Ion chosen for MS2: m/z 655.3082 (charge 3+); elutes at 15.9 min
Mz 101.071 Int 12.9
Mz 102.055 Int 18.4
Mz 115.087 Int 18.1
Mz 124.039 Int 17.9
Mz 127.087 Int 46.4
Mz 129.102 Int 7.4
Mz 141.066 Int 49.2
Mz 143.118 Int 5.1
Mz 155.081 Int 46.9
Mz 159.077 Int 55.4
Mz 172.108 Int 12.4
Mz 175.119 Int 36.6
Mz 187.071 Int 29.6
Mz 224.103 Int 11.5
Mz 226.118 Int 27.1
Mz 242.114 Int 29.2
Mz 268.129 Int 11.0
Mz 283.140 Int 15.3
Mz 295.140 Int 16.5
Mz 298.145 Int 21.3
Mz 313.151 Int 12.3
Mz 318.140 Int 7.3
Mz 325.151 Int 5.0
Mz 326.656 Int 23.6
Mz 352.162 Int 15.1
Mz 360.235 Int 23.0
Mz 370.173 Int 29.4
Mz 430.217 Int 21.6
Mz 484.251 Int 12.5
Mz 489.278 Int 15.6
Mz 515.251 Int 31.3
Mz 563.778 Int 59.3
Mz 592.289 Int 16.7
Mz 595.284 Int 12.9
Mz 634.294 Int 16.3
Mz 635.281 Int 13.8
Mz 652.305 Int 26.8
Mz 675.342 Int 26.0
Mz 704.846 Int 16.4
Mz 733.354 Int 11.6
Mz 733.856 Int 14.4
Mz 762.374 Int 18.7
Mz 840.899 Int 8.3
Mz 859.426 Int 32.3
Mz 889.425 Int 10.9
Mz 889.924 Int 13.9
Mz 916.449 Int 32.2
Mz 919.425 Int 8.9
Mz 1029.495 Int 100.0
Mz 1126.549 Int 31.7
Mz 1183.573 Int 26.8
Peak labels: 175.119 y1 +R, 360.235 y3 +GK, 489.278 y4 +E, 675.342 y6 +GE, 762.374 y7 +S, 859.426 y8 +P, 430.217 y8²⁺, 916.449 y9 +G, 1029.495 y10 +P(+15.99), 515.251 y10²⁺, 1126.549 y11 +P, 563.778 y11²⁺, 1183.573 y12 +G, 592.289 y12²⁺, 704.846 y14²⁺ +PQ, 733.354 y15²⁺ +G, 840.899 y18²⁺ +GSA, 889.425 y19²⁺ +P, 187.071 b2 +GE, 172.108 y3-NH3²⁺, 635.281 b8-H2O, 159.077 a2, 127.087 int(PG-CO), 155.081 int(PG), 224.103 int(PGS-H2O), 226.118 int(PQ), 242.114 int(PGS), 268.129 int(GPP(+15.99)), 283.140 int(GPQ), 313.151 int(PGSA), 325.151 int(GPP(+15.99)G), 370.173 int(PGSAG), 101.071 imm(Q), 102.055 imm(E), 733.856 y15²⁺+i, 889.924 y19²⁺+i
Proposed peptide: GEPGSAGPQGPP(+15.99)GPSGEEGKR
Assignment confidence: 90%
Modifications: oxidation on P12 | Elemental formula: C80H126N26O32 | Matched intensity: 78% | Taxon: Homo sapiens | Observed mass: 1962.903 Da

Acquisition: Biological source: Homo sapiens. Human Achilles (energy storing) and anterior tibialis (positional) tendons from middle-aged and old donors were compared. Interfascicular matrix and fascicle regions were laser-captured separately for proteomics to test whether Achilles IFM is specialised and changes with ageing. Conditions of this sample: material: Achilles tendon; extract: fascicle (laser capture). The protease used was trypsin. Instrument = Q Exactive.